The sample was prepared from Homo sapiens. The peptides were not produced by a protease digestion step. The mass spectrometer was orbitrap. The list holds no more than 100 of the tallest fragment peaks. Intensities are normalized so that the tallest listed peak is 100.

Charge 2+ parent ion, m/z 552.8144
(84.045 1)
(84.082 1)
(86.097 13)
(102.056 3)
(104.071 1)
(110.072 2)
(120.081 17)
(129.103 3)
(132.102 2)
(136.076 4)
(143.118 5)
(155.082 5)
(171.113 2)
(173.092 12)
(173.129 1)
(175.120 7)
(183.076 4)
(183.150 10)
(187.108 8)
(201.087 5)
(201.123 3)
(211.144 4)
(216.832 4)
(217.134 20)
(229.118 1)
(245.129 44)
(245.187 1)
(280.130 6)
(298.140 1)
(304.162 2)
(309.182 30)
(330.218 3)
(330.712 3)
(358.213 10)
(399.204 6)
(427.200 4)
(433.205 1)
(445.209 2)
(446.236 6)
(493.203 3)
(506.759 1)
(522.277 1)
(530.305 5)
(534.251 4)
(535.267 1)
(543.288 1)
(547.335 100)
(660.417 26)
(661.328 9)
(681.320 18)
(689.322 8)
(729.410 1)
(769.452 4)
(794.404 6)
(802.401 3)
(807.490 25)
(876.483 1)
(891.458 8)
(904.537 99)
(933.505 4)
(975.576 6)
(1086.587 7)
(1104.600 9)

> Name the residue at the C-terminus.
Arginine, symbol R.

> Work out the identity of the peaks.
175.120: y1
547.335: y4
660.417: y5
330.712: y5^2
807.490: y6
904.537: y7
975.576: y8
201.087: b2
298.140: b3
445.209: b4
530.305: y4-NH3
183.076: b2-H2O
280.130: b3-H2O
427.200: b4-H2O
102.056: a1
173.092: a2
183.150: internal IP-CO
211.144: internal IP
217.134: internal PF-CO
245.129: internal PF
358.213: internal PFI
84.045: immonium E-H2O
84.082: immonium K-NH3
86.097: immonium L/I
120.081: immonium F

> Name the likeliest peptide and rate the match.
EAPFIPKFR (firm)